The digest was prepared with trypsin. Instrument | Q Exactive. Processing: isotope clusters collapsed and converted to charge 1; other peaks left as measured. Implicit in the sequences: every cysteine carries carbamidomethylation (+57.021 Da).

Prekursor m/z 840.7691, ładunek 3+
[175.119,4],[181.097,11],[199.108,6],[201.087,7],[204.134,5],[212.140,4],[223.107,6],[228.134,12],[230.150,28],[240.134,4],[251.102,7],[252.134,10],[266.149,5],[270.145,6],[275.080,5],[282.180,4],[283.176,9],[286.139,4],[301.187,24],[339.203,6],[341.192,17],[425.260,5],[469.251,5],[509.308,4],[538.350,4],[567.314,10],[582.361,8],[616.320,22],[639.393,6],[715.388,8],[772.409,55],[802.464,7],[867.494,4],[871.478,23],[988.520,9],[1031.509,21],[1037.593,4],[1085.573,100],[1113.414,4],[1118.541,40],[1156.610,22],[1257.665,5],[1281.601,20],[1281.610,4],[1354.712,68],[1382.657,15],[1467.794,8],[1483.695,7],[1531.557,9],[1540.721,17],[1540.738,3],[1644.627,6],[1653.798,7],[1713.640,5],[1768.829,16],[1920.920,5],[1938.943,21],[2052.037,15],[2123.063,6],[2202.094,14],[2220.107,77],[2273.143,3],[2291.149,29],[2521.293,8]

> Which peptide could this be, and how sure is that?
TKAPAIGIDLGTTYSCVGVFQHGK (0.99)

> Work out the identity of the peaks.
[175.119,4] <?>,[181.097,11] <?>,[199.108,6] <?>,[201.087,7] <?>,[204.134,5] <y2>,[212.140,4] <b2-H2O>,[223.107,6] <int(YS-CO)>,[228.134,12] <?>,[230.150,28] <b2>,[240.134,4] <int(APA)>,[251.102,7] <int(YS)>,[252.134,10] <?>,[266.149,5] <?>,[270.145,6] <?>,[275.080,5] <?>,[282.180,4] <int(PAI)>,[283.176,9] <b3-H2O>,[286.139,4] <int(GID)>,[301.187,24] <b3>,[339.203,6] <int(PAIG)>,[341.192,17] <y3>,[425.260,5] <?>,[469.251,5] <y4>,[509.308,4] <?>,[538.350,4] <?>,[567.314,10] <int(PAIGID)>,[582.361,8] <b6>,[616.320,22] <y5>,[639.393,6] <?>,[715.388,8] <y6>,[772.409,55] <y7>,[802.464,7] <?>,[867.494,4] <b9>,[871.478,23] <y8>,[988.520,9] <?>,[1031.509,21] <y9>,[1037.593,4] <b11>,[1085.573,100] <?>,[1113.414,4] <?>,[1118.541,40] <y10>,[1156.610,22] <?>,[1257.665,5] <?>,[1281.601,20] <y11>,[1281.610,4] <?>,[1354.712,68] <?>,[1382.657,15] <y12>,[1467.794,8] <?>,[1483.695,7] <y13>,[1531.557,9] <?>,[1540.721,17] <y14>,[1540.738,3] <?>,[1644.627,6] <?>,[1653.798,7] <y15>,[1713.640,5] <?>,[1768.829,16] <y16>,[1920.920,5] <y18-H2O>,[1938.943,21] <y18>,[2052.037,15] <b20>,[2123.063,6] <y20>,[2202.094,14] <y21-H2O>,[2220.107,77] <y21>,[2273.143,3] <y22-H2O>,[2291.149,29] <y22>,[2521.293,8] <?>